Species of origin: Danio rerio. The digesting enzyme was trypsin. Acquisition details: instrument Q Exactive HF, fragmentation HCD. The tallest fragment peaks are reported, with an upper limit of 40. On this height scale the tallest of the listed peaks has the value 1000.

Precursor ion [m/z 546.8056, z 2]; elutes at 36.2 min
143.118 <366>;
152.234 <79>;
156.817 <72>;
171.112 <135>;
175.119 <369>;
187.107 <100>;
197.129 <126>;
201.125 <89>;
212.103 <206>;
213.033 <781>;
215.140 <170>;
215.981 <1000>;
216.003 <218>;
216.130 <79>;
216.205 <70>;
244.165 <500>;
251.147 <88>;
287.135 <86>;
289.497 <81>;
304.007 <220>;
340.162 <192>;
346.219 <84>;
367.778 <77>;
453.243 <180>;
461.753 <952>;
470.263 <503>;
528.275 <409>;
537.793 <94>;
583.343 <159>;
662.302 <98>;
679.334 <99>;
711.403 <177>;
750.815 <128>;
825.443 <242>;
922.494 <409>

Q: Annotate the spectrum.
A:
m/z 461.753: y8++
m/z 470.263: y4
m/z 244.165: y2
m/z 922.494: y8
m/z 143.118: a2
m/z 825.443: y7
m/z 212.103: internal-PN
m/z 340.162: internal-PNQ
m/z 453.243: internal-PNQI
m/z 711.403: y6
m/z 583.343: y5
m/z 171.112: b2
m/z 197.129: internal-VP
m/z 679.334: internal-PNQIPE
m/z 537.793: precursor-H2O++

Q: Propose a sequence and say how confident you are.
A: AVPNQIPEPK
Estimated probability: 99%
Lower-ranked matches: none in contention